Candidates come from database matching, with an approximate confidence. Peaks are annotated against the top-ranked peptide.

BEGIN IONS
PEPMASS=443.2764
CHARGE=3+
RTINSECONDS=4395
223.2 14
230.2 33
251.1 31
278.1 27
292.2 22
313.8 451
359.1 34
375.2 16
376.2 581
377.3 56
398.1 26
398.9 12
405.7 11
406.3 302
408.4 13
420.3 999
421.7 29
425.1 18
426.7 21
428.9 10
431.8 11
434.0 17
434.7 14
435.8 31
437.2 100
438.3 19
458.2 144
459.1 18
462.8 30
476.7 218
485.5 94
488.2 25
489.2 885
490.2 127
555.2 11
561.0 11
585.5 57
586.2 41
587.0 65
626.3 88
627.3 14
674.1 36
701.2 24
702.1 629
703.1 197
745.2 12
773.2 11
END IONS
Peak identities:
420.3: b5++
489.2: y2
376.2: y1
313.8: y3++
476.7: b6++
458.2: b2
490.2: y2 M+1
437.2: prec-H2O+++
485.5: y6++
626.3: y3
377.3: y1 M+1
435.8: y5++
459.1: b2 M+1
627.3: y3 M+1
Rank 1: [+229.1629]-EVPFHLK[+229.1629], probability 99%
Modifications: a TMT 6/10/11-plex tag on the N-terminus and a TMT 6/10/11-plex tag on K7 | Precursor error: +0.6 ppm | Share of listed intensity explained: 68% | Species: Mus musculus | Residues whose order the peaks leave open: P3-F4

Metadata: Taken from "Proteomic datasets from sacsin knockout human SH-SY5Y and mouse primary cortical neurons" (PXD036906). Species of origin: Mus musculus. Proteins were subjected to digestion with trypsin. Fragmentation | CID. The fragment scans are low resolution (about ±0.5 m/z).